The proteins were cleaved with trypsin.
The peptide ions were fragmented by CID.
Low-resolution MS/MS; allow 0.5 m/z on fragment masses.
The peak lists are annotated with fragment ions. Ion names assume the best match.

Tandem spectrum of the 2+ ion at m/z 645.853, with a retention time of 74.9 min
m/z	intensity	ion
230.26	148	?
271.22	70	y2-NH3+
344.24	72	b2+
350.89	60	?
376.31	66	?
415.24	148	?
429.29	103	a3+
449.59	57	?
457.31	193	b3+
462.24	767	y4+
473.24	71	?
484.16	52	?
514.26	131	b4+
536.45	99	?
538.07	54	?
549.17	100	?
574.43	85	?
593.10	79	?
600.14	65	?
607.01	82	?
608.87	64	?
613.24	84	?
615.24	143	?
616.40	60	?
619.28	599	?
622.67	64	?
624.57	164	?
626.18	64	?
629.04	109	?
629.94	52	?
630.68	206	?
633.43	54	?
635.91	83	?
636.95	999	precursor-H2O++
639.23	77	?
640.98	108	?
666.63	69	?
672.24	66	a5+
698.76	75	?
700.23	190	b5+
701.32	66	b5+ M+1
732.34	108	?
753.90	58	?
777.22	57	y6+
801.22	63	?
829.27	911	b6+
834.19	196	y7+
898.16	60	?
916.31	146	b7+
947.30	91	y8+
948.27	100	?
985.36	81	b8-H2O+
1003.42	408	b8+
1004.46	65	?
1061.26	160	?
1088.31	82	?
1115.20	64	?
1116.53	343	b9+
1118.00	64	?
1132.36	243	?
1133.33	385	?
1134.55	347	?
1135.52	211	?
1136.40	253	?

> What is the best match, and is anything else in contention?
(tmt)-GGLGWESSLR, very high, 99%

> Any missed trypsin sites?
Count: 0.

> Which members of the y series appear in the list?
y4, y6, y7 and y8.

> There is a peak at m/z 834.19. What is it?
The identity of the m/z 834.19 peak is y7+: the last 7 residues (GWESSLR), charge 1+.

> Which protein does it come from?
DNA (cytosine-5)-methyltransferase 3A (Dnmt3a, O88508), residues 168 to 177.